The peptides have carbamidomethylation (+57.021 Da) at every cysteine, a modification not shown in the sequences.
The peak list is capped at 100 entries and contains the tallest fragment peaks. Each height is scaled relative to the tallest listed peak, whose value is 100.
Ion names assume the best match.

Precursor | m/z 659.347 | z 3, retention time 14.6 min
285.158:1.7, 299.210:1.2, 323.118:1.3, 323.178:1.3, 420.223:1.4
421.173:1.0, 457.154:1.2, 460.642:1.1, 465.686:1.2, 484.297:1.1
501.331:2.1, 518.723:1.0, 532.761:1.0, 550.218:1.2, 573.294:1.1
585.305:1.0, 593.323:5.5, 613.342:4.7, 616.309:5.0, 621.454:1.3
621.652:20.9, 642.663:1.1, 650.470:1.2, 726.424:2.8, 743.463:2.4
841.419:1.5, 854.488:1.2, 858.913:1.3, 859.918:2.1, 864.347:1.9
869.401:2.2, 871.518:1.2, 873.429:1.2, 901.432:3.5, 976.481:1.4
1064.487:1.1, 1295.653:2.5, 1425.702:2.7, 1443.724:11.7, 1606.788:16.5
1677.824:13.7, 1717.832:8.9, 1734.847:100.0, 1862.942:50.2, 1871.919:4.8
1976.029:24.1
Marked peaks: 501.331 y(4); 871.518 y(7); 593.323 y(10)(2+); 1443.724 y(12); 1606.788 y(13); 1677.824 y(14); 1734.847 y(15); 1862.942 y(16); 621.652 y(16)(3+); 299.210 b(3); 976.481 b(9); 484.297 y(4)-NH3; 613.342 y(5)-NH3; 726.424 y(6)-NH3; 854.488 y(7)-NH3; 1425.702 y(12)-H2O; 1717.832 y(15)-NH3; 1976.029 p; 420.223 KGAY internal; 421.173 GAYE internal
Assignment: LKGAYEEGQEQLEAVRR (confident, 99%)
Explained intensity: 86%
Cleavages seen: 9 of 16
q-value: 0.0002
Precursor neutral mass: 1975.019 Da
Order taken from the database: G8-Q9, Q11-E13, A14-R17

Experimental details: Peptides were generated by digestion with trypsin. Instrument | timsTOF Pro.